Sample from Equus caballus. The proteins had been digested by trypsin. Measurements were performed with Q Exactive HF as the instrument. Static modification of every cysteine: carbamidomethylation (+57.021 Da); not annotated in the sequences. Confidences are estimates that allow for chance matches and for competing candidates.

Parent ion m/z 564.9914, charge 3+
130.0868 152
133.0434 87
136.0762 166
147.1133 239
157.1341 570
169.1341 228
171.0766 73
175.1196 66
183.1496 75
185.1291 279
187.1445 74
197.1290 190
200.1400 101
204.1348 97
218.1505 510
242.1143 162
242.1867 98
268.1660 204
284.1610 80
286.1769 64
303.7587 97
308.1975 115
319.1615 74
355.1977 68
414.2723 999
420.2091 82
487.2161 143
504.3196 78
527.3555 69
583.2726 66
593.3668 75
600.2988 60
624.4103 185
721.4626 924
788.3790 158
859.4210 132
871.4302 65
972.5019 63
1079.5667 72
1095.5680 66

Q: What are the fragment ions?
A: y1 +K = 147.1133, y2 +A = 218.1505, y4 +PV = 414.2723, y5 +I = 527.3555, y6 +P = 624.4103, y7 +P = 721.4626, y10 +END = 1079.5667, b2 +IA = 185.1291, b9 = 972.5019, y1-NH3 = 130.0868, y2-H2O = 200.1400, b4-H2O = 355.1977, a2 = 157.1341, internal-PV-CO = 169.1341, internal-PV = 197.1290, internal-LK = 242.1867, internal-PVA = 268.1660, internal-PPI = 308.1975, internal-KEND = 487.2161, internal-PPIPV = 504.3196

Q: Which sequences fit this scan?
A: IASTLKENDPPIPVAK (confidence 98%)

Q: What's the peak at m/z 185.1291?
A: m/z 185.1291 is due to b2, that is, the first 2 residues (IA), charge 1+.

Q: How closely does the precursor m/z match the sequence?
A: The expected m/z is 564.9892, making the error +3.9 ppm.

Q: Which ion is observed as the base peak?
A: Peak at m/z 414.2723, assigned y4: the last 4 residues (PVAK), charge 1+.